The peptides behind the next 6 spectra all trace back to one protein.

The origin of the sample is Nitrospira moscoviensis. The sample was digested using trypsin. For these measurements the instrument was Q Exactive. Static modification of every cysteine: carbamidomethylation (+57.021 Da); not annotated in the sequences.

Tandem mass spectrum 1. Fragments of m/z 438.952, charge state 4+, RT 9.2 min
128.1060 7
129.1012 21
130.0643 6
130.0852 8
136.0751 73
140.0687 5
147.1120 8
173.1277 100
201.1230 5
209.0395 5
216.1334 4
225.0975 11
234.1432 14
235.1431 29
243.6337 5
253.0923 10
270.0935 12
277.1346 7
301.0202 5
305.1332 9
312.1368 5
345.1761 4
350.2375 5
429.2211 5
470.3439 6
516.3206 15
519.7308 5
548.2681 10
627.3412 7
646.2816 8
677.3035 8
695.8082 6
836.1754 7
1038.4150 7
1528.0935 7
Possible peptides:
- SIYVDHHSHEGQESK	very high, 99%
Labelled peaks:
147.11 y1
234.14 y2
548.27 y5
677.30 y6
519.73 y9(2+)
201.12 b2
695.81 b12(2+)
129.10 y1-18
130.09 y1-17
216.13 y2-18
345.18 y3-18
173.13 a2
225.10 int HS
253.09 int DH
136.08 Imm-Y

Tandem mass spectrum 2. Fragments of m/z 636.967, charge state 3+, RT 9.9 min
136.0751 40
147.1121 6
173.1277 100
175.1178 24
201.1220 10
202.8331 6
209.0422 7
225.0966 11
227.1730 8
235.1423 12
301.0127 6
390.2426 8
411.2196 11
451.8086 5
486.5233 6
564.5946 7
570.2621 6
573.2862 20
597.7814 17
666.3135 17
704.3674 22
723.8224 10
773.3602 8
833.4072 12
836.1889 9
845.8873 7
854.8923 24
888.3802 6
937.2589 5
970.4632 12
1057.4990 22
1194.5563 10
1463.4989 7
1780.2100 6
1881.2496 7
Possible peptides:
- SIYVDHHSHEGQESKR	very high, 99%
Labelled peaks:
175.12 y1
390.24 y3
704.37 y6
833.41 y7
970.46 y8
1057.50 y9
1194.56 y10
597.78 y10(2+)
666.31 y11(2+)
723.82 y12(2+)
773.36 y13(2+)
854.89 y14(2+)
570.26 y14(3+)
201.12 b2
845.89 y14-18(2+)
173.13 a2
225.10 int HS
136.08 Imm-Y

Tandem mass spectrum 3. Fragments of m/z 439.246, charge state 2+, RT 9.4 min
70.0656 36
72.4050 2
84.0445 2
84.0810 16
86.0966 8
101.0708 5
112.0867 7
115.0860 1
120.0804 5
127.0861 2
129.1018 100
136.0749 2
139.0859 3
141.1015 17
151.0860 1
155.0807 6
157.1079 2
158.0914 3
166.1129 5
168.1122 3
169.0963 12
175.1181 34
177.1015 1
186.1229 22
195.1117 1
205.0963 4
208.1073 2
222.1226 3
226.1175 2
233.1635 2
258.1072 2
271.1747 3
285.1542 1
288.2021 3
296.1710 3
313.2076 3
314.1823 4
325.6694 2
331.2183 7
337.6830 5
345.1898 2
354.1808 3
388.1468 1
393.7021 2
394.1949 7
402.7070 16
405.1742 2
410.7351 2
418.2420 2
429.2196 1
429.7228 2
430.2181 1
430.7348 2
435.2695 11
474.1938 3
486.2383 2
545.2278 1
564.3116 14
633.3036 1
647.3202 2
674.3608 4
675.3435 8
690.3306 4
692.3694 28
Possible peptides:
- GKQEFIR	very high, 99%
Labelled peaks:
175.12 y1
288.20 y2
435.27 y3
564.31 y4
692.37 y5
410.74 y6(2+)
186.12 b2
314.18 b3
157.11 y1-18
158.09 y1-17
271.17 y2-17
418.24 y3-17
674.36 y5-18
675.34 y5-17
337.68 y5-18(2+)
168.11 b2-18
169.10 b2-17
296.17 b3-18
430.73 parent-17(2+)
405.17 int QEF
84.04 Imm-E-18
84.08 Imm-K-17
86.10 Imm-L/I
101.07 Imm-Q
112.09 Imm-R-17
120.08 Imm-F

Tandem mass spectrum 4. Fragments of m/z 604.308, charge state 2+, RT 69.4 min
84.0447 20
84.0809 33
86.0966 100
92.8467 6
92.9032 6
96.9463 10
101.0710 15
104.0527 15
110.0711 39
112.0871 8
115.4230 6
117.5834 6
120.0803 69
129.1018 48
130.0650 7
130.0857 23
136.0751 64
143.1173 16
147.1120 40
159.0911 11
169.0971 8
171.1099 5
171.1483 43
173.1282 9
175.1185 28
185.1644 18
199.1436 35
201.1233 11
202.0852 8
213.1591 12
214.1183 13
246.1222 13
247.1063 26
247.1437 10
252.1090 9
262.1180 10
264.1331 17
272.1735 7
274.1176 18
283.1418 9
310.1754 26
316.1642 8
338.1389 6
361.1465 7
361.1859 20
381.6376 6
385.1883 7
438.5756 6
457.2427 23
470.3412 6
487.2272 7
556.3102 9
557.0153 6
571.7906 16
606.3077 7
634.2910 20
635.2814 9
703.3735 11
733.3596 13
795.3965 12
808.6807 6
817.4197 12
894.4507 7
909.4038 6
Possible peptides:
- QYVNFVFYK	very high, 99%
Labelled peaks:
147.11 y1
310.18 y2
457.24 y3
556.31 y4
703.37 y5
817.42 y6
129.10 y1-18
130.09 y1-17
274.12 b2-18
487.23 b4-18
634.29 b5-18
635.28 b5-17
733.36 b6-18
101.07 a1
264.13 a2
361.19 int VNF
84.04 Imm-Q-17
84.08 Imm-K-17
120.08 Imm-F
136.08 Imm-Y

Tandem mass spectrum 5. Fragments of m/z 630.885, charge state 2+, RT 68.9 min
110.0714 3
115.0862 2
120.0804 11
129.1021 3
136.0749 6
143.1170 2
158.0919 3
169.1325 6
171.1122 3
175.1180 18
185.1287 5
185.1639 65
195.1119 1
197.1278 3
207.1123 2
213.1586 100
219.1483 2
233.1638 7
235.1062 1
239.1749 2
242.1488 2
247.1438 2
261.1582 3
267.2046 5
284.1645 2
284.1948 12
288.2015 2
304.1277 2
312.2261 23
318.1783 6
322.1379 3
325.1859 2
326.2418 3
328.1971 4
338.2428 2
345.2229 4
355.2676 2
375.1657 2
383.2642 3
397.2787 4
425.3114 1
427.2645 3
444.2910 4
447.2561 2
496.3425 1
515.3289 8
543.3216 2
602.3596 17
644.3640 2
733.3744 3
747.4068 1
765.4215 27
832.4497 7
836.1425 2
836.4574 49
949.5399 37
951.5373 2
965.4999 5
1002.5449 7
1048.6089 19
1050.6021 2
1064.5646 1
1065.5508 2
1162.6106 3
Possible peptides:
- VLVIAYSAVGIR	very high, 99%
Labelled peaks:
175.12 y1
288.20 y2
345.22 y3
444.29 y4
515.33 y5
602.36 y6
765.42 y7
836.46 y8
949.54 y9
1048.61 y10
213.16 b2
312.23 b3
425.31 b4
496.34 b5
158.09 y1-17
328.20 y3-17
427.26 y4-17
747.41 y7-18
185.16 a2
143.12 int AV-28
171.11 int AV
185.13 int IA
207.11 int AY-28
235.11 int AY
284.19 int VIA
304.13 int AYS-18
322.14 int AYS
326.24 int LVI
397.28 int LVIA
447.26 int VIAY
136.07 Imm-Y

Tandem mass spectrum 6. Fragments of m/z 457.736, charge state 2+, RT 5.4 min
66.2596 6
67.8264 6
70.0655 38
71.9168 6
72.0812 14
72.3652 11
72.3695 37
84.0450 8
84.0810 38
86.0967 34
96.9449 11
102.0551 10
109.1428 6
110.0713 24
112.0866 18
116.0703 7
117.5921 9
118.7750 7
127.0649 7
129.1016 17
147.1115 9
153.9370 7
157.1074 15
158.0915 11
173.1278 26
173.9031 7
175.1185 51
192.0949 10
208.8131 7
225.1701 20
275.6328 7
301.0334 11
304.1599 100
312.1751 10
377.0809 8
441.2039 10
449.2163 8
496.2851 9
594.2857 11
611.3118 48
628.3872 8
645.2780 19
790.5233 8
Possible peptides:
- RLPEDER	very high, 99%
Labelled peaks:
175.12 y1
304.16 y2
645.28 y5
496.29 b4
611.31 b5
157.11 y1-18
158.09 y1-17
594.29 b5-17
70.07 Imm-P
84.05 Imm-E-18
86.10 Imm-L/I
102.06 Imm-E
112.09 Imm-R-17

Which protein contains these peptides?
Chlorite dismutase (cld2, A0A0K2GDB5).

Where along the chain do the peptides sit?
QYVNFVFYK (16-24), RLPEDER (31-37), GKQEFIR (40-46), VLVIAYSAVGIR (55-66), SIYVDHHSHEGQESK (112-126), SIYVDHHSHEGQESKR (112-127).

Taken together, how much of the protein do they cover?
Sequence coverage: 51/240 residues, 21%.